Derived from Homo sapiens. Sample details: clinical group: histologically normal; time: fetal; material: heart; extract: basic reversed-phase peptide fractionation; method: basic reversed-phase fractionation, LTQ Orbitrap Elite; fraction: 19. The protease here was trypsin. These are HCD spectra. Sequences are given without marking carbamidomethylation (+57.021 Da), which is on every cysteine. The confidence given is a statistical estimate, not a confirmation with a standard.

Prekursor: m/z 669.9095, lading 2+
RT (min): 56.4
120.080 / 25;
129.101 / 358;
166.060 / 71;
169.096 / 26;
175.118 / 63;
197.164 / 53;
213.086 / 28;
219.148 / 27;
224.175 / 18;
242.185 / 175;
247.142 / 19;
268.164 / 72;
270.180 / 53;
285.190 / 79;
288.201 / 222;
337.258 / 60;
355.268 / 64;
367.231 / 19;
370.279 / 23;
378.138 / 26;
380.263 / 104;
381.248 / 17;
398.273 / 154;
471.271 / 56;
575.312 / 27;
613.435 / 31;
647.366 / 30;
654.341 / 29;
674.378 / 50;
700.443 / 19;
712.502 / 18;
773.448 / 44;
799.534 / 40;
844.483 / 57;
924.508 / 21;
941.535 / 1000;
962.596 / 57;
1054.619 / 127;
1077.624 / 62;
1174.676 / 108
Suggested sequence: [+43.0058]-LKLPAVVTADLR (confidence 0.99)
Molecular formula: C60H107N17O17
Theoretical neutral mass: 1337.8031 Da
Error: +1.0 ppm
Explained intensity: 78%
Cleavages seen: 8 of 11
Organism: Homo sapiens
Precursor neutral mass: 1337.804 Da
Order not shown by the fragments: L1-K2, T8-D10
Ions assigned: a1 (129.10); PA internal (169.10); y1 (175.12); KL internal (242.19); b2-NH3 (268.16); AVV internal (270.18); b2 (285.19); y2 (288.20); PAVV internal (367.23); a3 (370.28); b3-H2O (380.26); b3-NH3 (381.25); b3 (398.27); y9++ (471.27); y5 (575.31); y6 (674.38); y7 (773.45); y8 (844.48); y9-NH3 (924.51); y9 (941.54); y10 (1054.62)